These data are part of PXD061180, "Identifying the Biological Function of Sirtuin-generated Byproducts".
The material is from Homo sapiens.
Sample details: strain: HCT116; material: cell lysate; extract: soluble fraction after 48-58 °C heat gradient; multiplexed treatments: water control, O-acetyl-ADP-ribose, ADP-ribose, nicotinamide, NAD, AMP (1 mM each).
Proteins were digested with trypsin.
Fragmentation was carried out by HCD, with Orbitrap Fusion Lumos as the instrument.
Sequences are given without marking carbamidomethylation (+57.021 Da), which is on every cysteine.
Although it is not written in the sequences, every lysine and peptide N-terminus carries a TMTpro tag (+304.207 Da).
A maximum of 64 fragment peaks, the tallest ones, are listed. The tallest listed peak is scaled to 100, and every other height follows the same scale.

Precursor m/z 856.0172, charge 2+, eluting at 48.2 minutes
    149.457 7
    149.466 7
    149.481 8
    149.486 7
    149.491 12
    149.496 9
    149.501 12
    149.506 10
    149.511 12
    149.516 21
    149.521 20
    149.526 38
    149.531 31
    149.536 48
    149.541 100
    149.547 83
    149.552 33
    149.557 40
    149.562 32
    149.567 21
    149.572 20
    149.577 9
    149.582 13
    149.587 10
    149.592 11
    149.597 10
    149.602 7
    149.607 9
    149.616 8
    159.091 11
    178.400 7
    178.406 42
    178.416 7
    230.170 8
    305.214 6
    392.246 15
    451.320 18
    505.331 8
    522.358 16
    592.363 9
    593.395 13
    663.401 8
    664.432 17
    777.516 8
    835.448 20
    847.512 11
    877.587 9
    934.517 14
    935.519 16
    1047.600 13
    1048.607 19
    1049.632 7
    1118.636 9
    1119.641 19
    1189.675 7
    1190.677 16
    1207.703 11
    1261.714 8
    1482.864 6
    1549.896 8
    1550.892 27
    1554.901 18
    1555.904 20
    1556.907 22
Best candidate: SISAGDVIAAAK 99%
Precursor mass error: +1.5 ppm | Explained intensity: 18% | Backbone bonds with an ion: 10 of 11 | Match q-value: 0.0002
Marked peaks: {"whole tag": 305.214, "b1": 392.246, "y1": 451.320, "b2": 505.331, "y2": 522.358, "b3": 592.363, "y3": 593.395, "b4": 663.401, "y4": 664.432, "y5": 777.516, "b6": 835.448, "b7": 934.517, "b7 13C": 935.519, "b8": 1047.600, "b9": 1118.636, "b10": 1189.675}